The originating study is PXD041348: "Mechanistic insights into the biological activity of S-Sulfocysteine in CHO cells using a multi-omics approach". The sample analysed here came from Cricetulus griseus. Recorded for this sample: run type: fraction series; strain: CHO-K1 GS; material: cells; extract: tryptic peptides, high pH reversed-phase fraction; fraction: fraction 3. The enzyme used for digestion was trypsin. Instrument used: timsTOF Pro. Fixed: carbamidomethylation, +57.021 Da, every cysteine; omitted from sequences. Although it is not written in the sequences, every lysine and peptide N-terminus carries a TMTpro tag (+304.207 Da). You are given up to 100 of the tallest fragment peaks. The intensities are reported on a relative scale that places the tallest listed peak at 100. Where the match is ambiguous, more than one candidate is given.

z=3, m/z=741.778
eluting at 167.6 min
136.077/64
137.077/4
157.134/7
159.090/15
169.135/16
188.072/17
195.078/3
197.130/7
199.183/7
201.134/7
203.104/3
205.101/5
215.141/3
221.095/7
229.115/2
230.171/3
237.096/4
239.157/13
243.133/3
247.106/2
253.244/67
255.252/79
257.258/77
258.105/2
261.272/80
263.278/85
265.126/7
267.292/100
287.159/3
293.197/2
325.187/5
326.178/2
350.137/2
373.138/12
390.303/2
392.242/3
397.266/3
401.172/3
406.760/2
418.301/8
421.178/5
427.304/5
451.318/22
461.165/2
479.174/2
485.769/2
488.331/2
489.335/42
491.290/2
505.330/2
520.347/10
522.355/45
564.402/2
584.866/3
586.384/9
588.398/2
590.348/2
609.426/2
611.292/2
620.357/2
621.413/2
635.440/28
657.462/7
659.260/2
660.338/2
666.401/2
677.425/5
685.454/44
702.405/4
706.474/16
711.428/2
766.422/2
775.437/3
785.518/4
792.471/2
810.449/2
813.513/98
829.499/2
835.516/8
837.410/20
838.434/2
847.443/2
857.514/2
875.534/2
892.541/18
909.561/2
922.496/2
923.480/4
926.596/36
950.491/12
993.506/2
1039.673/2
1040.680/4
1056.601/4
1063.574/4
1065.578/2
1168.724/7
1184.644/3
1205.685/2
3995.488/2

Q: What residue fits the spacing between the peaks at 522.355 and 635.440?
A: gap=113.085; residue=leucine or isoleucine (L/I); residue mass=113.084

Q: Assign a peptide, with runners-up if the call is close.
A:
* LAPVQILEYGEAIAK | near certain

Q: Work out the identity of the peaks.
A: 813.513 (b(5)); 136.077 (imm(Y)); 522.355 (y(2)); 685.454 (b(4)); 489.335 (b(2)); 926.596 (b(6)); 635.440 (y(3)); 451.318 (y(1)); 892.541 (y(6)); 706.474 (y(4)); 586.384 (b(3)); 835.516 (y(5)); 418.301 (b(1)); 657.462 (a(4)); 1168.724 (b(8)); 325.187 (internal-PVQ); 785.518 (a(5)); 1184.644 (y(8)); 1039.673 (b(7)); 505.330 (y(2)-NH3); 479.174 (internal-EYGE); 258.105 (internal-GEA); 909.561 (b(6)-NH3); 390.303 (a(1))

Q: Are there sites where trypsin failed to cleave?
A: No, none.